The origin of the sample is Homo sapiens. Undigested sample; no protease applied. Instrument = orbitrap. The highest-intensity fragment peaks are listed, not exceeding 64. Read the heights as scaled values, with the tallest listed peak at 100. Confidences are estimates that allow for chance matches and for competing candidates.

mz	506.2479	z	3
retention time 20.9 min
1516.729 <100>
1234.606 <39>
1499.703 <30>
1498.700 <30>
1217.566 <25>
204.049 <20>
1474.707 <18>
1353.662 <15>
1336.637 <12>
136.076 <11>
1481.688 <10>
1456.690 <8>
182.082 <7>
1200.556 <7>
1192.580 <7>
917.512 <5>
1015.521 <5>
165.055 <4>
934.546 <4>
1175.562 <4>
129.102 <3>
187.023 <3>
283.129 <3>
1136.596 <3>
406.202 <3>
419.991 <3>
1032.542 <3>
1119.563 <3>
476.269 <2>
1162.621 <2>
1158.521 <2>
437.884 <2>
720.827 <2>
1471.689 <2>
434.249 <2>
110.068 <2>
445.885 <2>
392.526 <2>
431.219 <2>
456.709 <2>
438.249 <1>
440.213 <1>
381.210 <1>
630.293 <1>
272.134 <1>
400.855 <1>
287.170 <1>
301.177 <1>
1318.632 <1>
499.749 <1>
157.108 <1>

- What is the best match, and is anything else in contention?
  RYRERRDSDTY (firm)

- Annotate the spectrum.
  182.082 y1; 283.129 y2; 456.709 y7²⁺; 476.269 b3; 381.210 b5²⁺; 917.512 b6; 1032.542 b7; 1119.563 b8; 1234.606 b9; 1015.521 b7-NH3; 1217.566 b9-NH3; 1318.632 b10-NH3; 136.076 imm Y

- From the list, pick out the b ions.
  b3, b5, b6, b7, b8 and b9.

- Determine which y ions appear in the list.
  y1, y2 and y7.